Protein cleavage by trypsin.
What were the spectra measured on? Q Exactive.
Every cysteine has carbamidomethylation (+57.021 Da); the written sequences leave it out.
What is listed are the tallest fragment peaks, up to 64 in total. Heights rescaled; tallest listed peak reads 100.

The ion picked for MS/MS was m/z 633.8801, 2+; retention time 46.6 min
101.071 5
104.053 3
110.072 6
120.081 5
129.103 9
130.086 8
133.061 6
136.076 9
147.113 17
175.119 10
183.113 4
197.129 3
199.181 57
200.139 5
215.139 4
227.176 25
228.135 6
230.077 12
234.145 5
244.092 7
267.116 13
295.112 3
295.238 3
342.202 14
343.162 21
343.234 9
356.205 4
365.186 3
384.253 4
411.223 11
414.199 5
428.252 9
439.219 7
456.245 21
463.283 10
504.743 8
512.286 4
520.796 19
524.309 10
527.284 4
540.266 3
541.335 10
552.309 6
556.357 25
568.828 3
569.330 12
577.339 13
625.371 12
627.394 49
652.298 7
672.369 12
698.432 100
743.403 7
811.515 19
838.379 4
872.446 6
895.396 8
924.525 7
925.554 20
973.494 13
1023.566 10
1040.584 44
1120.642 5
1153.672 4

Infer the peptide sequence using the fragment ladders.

The precursor ion at m/z 633.8801 carries charge 2+, so its neutral mass is 1265.746 Da.

With water plus a proton (19.018) as the starting point, the y ladder from the C-terminus reads:
y1 147.113: +128.095 = K
y3 343.234: +196.121 = a gap, perhaps P + V
y5 556.357: +213.123 = a gap, perhaps G + R, or N + V
y6 627.394: +71.037 = A
y7 698.432: +71.038 = A
y8 811.515: +113.083 = L/I
y9 925.554: +114.039 = N
y10 1040.584: +115.030 = D
y11 1153.672: +113.088 = L/I
From the final y ion to the whole peptide (MH+): 113.08 = L/I

From a start of one proton (1.007), the b ions read from the N-terminal end:
b2 227.176: +226.169 = possibly L/I + L/I
b3 342.202: +115.026 = D
b4 456.245: +114.043 = N
b5 569.330: +113.085 = L/I
b? 924.525: +355.195 = a gap, left open
b? 1120.642: +196.117 = a gap, perhaps P + V
The whole peptide (MH+ - H2O) lies 128.10 above the last b ion, matching K

Reading, N- to C-terminus: LLDNLAA[213.123][196.117]K (unresolved stretches are given as masses). Each L may be isoleucine.

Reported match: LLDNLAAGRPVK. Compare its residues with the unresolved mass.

Gap 213.123 -> GR (213.123)
Gap 196.117 -> PV (196.121)
Total: 1265.746 Da calculated, 1265.746 Da from the precursor.

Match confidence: 99%
Identified fragments:
129.10  y1-18
130.09  y1-17
147.11  y1
197.13  int(PV)
199.18  a2
200.14  int(NL-28)
227.18  b2
228.14  int(NL)
230.08  int(DN)
342.20  b3
343.16  int(LDN)
343.23  y3
356.21  int(AAGR)
414.20  int(DNLA)
428.25  a4
439.22  b4-17
456.25  b4
463.28  y9^2
512.29  y10-17^2
520.80  y10^2
541.34  a5
556.36  y5
568.83  y11-17^2
569.33  b5
577.34  y11^2
625.37  precursor-17^2
627.39  y6
698.43  y7
811.52  y8
924.53  b9
925.55  y9
1023.57  y10-17
1040.58  y10
1120.64  b11
1153.67  y11